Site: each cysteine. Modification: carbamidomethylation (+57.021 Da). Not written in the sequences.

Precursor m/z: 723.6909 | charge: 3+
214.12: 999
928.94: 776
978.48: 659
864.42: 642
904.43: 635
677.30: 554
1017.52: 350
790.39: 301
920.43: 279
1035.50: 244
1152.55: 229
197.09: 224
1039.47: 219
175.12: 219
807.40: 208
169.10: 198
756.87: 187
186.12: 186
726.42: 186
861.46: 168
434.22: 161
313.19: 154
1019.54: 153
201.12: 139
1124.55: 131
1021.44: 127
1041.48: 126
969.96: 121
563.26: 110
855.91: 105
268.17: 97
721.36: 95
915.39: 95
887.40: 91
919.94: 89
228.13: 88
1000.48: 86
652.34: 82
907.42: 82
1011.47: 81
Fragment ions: none
Putative peptide: unidentified

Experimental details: The analysed material came from Mus musculus. Cleaved with trypsin. Fragment spectra were generated by HCD and measured on Q Exactive HF.